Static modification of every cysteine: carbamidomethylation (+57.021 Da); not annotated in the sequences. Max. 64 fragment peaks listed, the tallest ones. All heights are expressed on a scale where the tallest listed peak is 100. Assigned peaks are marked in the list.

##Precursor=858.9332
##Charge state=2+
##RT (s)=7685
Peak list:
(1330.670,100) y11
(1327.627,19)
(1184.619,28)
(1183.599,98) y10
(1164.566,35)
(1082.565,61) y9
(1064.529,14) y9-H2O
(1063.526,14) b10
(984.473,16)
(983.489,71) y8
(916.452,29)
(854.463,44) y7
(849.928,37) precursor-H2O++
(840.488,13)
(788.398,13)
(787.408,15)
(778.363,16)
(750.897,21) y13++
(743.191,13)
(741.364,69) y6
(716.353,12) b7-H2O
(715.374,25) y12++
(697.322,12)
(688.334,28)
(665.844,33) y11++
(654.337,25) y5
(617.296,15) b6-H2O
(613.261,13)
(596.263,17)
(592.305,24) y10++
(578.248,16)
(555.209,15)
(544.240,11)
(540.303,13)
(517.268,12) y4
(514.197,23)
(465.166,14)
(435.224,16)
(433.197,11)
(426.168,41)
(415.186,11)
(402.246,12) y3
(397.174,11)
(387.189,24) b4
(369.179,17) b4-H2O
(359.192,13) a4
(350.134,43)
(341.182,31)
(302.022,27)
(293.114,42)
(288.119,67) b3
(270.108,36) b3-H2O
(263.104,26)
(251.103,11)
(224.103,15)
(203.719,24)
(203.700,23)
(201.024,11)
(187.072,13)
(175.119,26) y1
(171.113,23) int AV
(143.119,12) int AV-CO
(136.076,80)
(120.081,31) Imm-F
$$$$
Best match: ESAVFTVELSHDNIR - almost certain, 99%
Molecular formula: C74H117N21O26; Precursor mass error: +2.3 ppm; Share of listed intensity explained: 54%; Cleavages seen: 12 of 14; Protein match: Titin (TTN, Q8WZ42); Taxon: Homo sapiens; Precursor neutral mass: 1715.852 Da; Order not shown by the fragments: E1-S2, N13-I14

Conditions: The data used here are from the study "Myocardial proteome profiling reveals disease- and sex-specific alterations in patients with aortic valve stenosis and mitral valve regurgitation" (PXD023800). organism=Homo sapiens. Sample conditions: run type: pooled QC; method: Q Exactive HF-X, label-free data-dependent acquisition, unfractionated. Proteins were subjected to digestion with trypsin. Fragmentation by HCD.